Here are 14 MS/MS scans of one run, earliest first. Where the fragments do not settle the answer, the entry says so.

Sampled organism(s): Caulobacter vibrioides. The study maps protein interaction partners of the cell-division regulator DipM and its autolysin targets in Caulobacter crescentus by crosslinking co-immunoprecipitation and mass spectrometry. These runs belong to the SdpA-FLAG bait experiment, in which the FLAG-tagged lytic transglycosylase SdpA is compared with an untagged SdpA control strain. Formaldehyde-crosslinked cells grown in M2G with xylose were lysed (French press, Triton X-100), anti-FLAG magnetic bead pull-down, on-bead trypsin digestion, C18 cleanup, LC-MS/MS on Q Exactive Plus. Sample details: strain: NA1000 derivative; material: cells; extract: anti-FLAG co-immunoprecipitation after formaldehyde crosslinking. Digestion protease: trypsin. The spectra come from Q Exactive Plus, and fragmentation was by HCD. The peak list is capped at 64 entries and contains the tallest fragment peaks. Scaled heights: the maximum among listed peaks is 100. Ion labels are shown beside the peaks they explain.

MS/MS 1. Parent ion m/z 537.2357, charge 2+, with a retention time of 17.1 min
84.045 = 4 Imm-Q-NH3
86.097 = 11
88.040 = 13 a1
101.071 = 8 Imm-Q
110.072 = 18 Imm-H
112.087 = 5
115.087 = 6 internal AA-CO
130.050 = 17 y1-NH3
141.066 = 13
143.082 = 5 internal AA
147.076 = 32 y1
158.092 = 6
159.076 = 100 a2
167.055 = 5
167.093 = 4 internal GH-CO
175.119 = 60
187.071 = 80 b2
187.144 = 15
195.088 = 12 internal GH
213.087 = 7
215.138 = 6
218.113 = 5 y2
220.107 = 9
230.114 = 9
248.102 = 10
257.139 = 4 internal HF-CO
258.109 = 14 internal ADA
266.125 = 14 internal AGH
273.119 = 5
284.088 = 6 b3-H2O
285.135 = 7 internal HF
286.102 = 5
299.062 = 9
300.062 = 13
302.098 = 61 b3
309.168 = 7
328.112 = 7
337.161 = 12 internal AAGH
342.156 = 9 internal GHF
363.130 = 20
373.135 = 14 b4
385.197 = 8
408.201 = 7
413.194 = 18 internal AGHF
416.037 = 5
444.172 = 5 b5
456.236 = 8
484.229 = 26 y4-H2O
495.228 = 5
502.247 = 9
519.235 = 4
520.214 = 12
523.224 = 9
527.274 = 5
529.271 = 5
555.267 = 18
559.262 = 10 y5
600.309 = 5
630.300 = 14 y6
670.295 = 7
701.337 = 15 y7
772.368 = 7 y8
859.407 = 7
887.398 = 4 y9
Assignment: DADAAAGHFAQ
Probability: 99%
Modified residues: none
Monoisotopic mass: 1072.4574 Da
Protein match: Soluble lytic murein transglycosylase SdpA (sdpA, A0A0H3C7P1)
Residues: 355-365
Order taken from the database: D1-A2, G7-F9

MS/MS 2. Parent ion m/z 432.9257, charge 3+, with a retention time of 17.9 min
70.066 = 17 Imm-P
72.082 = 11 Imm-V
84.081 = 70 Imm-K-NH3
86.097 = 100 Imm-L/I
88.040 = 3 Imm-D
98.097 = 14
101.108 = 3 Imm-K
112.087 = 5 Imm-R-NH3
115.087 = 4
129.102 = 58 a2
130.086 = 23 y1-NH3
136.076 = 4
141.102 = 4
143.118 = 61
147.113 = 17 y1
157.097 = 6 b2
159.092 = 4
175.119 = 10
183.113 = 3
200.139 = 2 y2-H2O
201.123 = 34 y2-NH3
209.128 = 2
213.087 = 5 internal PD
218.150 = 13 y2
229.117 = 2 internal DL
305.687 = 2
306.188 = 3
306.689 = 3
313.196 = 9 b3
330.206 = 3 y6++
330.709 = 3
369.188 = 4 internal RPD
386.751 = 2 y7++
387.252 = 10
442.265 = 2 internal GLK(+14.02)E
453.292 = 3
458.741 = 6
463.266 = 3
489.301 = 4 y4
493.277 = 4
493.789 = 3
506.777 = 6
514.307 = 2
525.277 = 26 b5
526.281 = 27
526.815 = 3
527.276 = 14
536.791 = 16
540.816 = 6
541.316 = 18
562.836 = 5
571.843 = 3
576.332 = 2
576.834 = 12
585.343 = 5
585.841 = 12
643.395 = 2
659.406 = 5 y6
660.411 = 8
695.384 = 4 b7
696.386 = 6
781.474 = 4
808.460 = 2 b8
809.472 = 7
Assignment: GVRPDLGLK(+14.02)EAK
Probability: 60%
Next best: GVRPDLGLKE(+14.02)AK [30%]
The site of the modification is ambiguous.
Protein match: Large ribosomal subunit protein bL12 (rplL, B8GZW2)
Residues: 80-91

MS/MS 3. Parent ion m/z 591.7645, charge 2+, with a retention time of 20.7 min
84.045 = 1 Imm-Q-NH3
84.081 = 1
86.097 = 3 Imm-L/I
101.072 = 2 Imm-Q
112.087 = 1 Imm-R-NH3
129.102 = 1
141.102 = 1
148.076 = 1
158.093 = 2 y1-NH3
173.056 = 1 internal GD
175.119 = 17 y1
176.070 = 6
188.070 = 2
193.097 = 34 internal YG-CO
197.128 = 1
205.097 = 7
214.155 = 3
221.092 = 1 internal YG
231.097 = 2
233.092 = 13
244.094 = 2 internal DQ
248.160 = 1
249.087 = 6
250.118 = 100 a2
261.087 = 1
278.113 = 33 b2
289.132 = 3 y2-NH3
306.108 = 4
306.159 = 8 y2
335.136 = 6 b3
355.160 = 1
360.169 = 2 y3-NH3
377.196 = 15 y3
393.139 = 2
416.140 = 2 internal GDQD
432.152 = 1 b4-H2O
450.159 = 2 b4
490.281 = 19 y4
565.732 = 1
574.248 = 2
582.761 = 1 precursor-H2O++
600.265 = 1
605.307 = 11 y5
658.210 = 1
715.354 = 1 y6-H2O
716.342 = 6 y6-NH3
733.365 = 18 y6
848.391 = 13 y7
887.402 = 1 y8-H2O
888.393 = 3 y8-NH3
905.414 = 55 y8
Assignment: (+57.02)-GYGDQDLAMR
Probability: 50%
Next best: none of these [50%]

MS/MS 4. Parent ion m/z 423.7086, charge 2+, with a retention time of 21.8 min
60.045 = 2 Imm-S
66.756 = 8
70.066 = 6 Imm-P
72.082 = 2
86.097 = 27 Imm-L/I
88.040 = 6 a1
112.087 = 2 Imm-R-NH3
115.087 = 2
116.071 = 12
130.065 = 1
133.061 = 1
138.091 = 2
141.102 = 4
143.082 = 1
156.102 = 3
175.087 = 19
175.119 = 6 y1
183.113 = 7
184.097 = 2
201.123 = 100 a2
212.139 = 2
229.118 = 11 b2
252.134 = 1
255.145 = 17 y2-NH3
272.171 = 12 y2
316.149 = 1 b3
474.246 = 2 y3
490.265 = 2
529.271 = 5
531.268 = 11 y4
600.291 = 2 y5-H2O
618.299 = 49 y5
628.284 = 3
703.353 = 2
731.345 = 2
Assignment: DLSGW(+15.99)PR
Probability: 75%
Next best: none of these [25%]

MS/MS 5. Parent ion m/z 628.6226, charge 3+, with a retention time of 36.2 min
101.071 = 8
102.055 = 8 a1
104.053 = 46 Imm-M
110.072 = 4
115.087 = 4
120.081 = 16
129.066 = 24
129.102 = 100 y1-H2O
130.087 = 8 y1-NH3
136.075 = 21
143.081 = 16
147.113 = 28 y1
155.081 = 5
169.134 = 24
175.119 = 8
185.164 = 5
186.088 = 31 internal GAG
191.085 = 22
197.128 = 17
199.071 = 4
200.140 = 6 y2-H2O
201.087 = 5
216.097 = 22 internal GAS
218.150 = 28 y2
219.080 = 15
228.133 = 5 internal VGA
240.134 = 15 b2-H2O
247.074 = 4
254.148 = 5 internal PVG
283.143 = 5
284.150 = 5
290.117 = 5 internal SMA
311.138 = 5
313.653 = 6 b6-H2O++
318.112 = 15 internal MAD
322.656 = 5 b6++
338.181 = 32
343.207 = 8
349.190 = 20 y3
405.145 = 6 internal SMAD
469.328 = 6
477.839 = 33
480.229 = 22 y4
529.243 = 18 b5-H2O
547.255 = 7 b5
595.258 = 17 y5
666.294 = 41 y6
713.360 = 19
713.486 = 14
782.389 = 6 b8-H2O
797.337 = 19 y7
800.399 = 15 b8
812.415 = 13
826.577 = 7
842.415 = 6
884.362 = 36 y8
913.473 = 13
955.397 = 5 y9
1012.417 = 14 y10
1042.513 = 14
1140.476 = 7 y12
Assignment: EKSMAPVGAGASMADMMAK selected as M+1
Probability: 99%
Modified residues: none
Monoisotopic mass: 1881.8457 Da
Protein match: Translation initiation factor IF-2 (infB, Q9AC25)
Residues: 780-798
Order taken from the database: E1-A5

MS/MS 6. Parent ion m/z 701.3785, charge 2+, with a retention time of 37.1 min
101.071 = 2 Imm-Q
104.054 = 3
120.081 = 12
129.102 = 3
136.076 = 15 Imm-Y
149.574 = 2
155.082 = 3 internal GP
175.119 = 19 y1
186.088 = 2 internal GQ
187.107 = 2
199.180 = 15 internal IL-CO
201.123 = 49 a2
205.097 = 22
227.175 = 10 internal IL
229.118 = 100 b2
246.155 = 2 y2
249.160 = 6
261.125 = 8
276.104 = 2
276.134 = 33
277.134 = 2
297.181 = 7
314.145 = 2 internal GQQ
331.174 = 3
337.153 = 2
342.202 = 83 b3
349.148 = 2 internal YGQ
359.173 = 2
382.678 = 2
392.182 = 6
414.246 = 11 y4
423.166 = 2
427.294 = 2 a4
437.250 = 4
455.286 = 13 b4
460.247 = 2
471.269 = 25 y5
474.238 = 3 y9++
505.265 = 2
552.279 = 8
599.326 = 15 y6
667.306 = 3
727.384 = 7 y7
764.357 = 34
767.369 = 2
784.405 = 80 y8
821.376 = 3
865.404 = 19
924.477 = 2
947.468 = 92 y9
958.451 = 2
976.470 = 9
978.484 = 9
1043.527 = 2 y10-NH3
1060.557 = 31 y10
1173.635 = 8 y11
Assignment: DILLYGQQGPAAR
Probability: 99%
Modified residues: none
Monoisotopic mass: 1400.7412 Da
Protein match: Soluble lytic murein transglycosylase SdpA (sdpA, A0A0H3C7P1)
Residues: 211-223
Order taken from the database: D1-I2, P10-A11

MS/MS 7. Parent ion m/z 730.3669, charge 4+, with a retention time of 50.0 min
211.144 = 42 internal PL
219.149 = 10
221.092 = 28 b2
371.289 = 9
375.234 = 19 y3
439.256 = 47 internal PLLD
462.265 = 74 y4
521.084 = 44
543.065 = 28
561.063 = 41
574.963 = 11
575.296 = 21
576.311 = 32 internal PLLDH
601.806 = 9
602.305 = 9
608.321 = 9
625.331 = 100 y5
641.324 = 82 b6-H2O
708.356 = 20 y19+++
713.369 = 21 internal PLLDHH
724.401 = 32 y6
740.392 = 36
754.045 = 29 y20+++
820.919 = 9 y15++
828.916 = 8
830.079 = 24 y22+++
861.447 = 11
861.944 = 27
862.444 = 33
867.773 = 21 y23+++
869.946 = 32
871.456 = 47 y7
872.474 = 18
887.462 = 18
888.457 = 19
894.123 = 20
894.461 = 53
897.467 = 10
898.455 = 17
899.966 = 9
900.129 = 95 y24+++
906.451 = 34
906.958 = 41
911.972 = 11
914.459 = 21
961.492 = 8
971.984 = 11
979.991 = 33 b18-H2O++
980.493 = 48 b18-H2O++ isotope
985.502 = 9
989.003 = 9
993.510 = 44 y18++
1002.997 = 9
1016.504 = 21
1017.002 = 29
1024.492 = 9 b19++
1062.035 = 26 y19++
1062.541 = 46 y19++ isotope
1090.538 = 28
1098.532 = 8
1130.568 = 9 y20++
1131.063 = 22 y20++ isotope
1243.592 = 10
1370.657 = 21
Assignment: GYPLLDHHFTPRP(+15.99)GAAETAFVYSISR
Probability: 50%
Next best: GYPLLDHH(+15.99)FTPRPGAAETAFVYSISR [10%]; none of these [40%]
The site of the modification is ambiguous.

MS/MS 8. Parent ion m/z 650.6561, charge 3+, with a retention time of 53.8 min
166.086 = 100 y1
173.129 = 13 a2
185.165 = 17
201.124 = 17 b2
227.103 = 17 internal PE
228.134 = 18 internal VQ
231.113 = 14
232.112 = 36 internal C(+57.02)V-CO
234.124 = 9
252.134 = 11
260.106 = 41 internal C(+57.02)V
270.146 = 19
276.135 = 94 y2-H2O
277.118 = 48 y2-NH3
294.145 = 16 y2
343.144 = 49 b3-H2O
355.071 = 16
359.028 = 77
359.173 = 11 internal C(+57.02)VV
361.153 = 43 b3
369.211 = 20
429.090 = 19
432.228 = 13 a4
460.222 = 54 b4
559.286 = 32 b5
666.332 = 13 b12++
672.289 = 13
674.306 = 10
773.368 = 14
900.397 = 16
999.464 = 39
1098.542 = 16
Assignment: VTC(+57.02)VVVDISKDDPEVQF
Probability: 90%
Modified residues: carbamidomethylation on C3
Monoisotopic mass: 1948.9452 Da
Order taken from the database: V1-T2, V6-D12, P13-V15

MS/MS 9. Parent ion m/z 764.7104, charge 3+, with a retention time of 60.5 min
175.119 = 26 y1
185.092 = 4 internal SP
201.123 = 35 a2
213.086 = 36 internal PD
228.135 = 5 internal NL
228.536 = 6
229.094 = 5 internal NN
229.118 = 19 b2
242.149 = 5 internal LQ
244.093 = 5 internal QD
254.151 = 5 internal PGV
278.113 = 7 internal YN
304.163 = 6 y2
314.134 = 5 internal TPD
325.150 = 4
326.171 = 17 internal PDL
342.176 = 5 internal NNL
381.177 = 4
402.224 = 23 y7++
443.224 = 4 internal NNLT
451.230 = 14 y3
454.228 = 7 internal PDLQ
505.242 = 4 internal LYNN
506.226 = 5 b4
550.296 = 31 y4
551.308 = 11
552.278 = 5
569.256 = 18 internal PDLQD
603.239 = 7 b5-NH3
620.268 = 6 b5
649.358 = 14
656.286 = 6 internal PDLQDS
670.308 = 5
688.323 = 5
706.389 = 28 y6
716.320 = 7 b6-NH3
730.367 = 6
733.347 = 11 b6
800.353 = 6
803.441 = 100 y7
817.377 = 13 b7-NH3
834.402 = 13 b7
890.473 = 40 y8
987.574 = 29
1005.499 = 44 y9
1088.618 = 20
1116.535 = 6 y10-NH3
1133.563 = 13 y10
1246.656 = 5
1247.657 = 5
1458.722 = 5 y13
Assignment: DLYNNLTPDLQDSPGVVFER
Probability: 99%
Modified residues: none
Monoisotopic mass: 2291.1070 Da
Protein match: Soluble lytic murein transglycosylase SdpA (sdpA, A0A0H3C7P1)
Residues: 252-271
Order taken from the database: D1-L2, Y3-N4, P8-L10, G15-V16

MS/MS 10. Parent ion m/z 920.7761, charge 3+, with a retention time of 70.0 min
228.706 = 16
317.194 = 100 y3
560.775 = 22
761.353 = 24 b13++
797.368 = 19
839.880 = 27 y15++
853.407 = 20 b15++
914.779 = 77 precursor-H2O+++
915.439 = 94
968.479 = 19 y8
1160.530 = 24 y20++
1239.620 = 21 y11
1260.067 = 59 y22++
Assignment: KIAQWQLVDSNAEALSFFELDAAR with a calcium ion in place of two protons (+37.947 Da); the site is not settled
Probability: 40%
Next best: none of these [60%]

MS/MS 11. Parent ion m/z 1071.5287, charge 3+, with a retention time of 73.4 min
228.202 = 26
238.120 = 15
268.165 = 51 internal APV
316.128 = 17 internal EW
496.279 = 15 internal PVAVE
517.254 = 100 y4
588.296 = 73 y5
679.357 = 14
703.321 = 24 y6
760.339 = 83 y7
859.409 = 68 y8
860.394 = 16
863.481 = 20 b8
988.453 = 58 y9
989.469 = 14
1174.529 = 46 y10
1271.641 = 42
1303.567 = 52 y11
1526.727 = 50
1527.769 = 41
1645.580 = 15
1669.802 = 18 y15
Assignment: LAPEPLEIGYGM(+15.99)PSAPVAVEWEVGDAPNMR selected as M+1
Probability: 65%
Next best: LAPEPLEIGYGMP(+15.99)SAPVAVEWEVGDAPNMR selected as M+1 [15%]; none of these [20%]
The site of the modification is ambiguous.
Protein match: Alkaline phosphatase (CCNA_01636, A0A0H3C7W8)
Residues: 66-95

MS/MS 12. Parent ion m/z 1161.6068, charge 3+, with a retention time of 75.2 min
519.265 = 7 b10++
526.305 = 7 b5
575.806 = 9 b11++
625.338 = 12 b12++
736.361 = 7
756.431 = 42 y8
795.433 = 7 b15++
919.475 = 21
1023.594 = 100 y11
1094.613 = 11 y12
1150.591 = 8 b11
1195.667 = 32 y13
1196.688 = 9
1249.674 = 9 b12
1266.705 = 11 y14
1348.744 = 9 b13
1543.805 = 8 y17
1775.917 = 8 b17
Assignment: RLGQAPDMPALVVQLADYGGYATAPGLPAGTAALR selected as M+1
Probability: 55%
Next best: RLGQAPDMPALVVQ(+0.98)LADYGGYATAPGLPAGTAALR [30%]
A deamidated peptide is hard to tell from a heavier isotope of the unmodified one.
Protein match: Sialic acid-specific 9-O-acetylesterase (CCNA_03151, A0A0H3CCH7)
Residues: 456-490

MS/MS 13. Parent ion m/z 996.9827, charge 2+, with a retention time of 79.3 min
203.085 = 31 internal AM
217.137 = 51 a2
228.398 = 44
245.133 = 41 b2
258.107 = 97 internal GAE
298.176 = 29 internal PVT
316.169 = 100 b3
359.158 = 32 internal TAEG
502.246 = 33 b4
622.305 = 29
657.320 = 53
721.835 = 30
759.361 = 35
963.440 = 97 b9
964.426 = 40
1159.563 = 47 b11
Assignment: MIAWFGGAEPVTAEGAMALA
Probability: 85%
Next best: none of these [15%]
Modified residues: none
Monoisotopic mass: 1991.9485 Da
Protein match: Soluble lytic murein transglycosylase SdpA (sdpA, A0A0H3C7P1)
Residues: 141-160
Order taken from the database: M1-I2, F5-E9, P10-V11, T12-A20

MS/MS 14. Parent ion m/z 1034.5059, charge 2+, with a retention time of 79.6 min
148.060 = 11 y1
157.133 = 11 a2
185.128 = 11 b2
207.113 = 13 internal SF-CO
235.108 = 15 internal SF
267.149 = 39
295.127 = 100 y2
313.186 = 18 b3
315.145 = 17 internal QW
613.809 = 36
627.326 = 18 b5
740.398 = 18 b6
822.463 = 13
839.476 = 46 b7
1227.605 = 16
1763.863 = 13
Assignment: IAQWQLVDSNAEALSFFE
Probability: 90%
Modified residues: none
Monoisotopic mass: 2066.9949 Da
Protein match: Soluble lytic murein transglycosylase SdpA (sdpA, A0A0H3C7P1)
Residues: 89-106
Order taken from the database: I1-A2, W4-Q5, D8-F16